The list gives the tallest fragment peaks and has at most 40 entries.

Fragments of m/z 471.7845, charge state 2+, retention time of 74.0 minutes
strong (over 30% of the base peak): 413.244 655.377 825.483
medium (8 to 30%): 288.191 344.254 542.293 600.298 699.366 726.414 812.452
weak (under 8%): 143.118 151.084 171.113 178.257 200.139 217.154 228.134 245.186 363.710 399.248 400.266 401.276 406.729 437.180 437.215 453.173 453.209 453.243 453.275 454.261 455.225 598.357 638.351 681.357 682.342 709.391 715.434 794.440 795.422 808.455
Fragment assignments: y2 = 217.15; y3 = 288.19; y4 = 401.28; y7 = 715.43; b2 = 228.13; b5 = 542.29; b6 = 655.38; b7 = 726.41; b8 = 825.48; b6-NH3 = 638.35; b7-NH3 = 709.39; b8-NH3 = 808.46; a2 = 200.14; internal AV-CO = 143.12; internal AV = 171.11
First choice: NISQVIAVV, probability 95%
Mods: none
Molecular formula: C42H75N11O13
Calculated mass: 941.5546 Da
Matched intensity: 51%
Protein: DNA-directed RNA polymerase II subunit RPB1 (POLR2A, P24928)
Protein's organism: Homo sapiens

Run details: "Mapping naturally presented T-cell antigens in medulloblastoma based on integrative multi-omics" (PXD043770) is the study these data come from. The sample analysed here came from Homo sapiens. The sample: material: brain tumor tissue; clinical group: medulloblastoma; extract: HLA class I immunoprecipitation (W6/32). Sample preparation did not include digestion with a protease. The fragmentation method was CID, and the measurements were made on Orbitrap Fusion Lumos.